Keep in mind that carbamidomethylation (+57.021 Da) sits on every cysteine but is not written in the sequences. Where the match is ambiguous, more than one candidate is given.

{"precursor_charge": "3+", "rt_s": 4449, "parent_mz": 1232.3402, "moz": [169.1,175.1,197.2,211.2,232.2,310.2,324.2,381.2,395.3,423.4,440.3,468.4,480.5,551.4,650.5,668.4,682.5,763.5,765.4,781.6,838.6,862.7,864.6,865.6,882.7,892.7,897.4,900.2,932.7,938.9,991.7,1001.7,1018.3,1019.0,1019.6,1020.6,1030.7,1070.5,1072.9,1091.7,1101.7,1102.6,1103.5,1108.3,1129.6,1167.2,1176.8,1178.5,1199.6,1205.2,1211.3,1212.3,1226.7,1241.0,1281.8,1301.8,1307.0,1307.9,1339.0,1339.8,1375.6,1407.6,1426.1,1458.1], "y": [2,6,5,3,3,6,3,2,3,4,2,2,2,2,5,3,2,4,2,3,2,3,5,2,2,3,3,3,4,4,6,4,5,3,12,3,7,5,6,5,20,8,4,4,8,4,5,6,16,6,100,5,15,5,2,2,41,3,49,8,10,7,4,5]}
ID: VPLIGSTITHPVQGEAAAGVVM(+15.99)LRPASPGTGVIAGGAAR (0.90)
PTMs: oxidation on M22; Formula: C161H272N48O49S; Calculated monoisotopic mass: 3693.9988 Da; Backbone bonds with an ion: 12 of 38; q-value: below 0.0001; Protein match: Small ribosomal subunit protein uS5 (rpsE, A0QSG6); Taxon: Mycolicibacterium smegmatis
Identified fragments: 169.1 [a2], 175.1 [y1], 197.2 [b2], 310.2 [b3], 423.4 [b4], 480.5 [b5], 650.5 [b7-H2O], 668.4 [b7], 763.5 [b8-H2O], 781.6 [b8], 864.6 [b9-H2O], 865.6 [b9-H2O isotope], 882.7 [b9], 1001.7 [b10-H2O], 1019.6 [b10], 1020.6 [b10 isotope], 1129.6 [b23(2+) or y36(3+)], 1176.8 [y26(2+)], 1199.6 [y38(3+)], 1226.7 [parent-H2O(3+)], 1281.8 [y15], 1339.0 [y29(2+)], 1375.6 [b28-NH3(2+)], 1458.1 [y31(2+)]

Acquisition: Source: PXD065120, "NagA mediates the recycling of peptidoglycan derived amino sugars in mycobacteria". Organism of origin: Mycolicibacterium smegmatis. Recorded for this sample: material: whole cells; medium: Middlebrook 7H9; time: mid-exponential phase (OD600 0.8); genotype: wild type. Protein cleavage by trypsin. Acquisition was done on Orbitrap Fusion. Expect fragment mass errors of up to 0.5 m/z.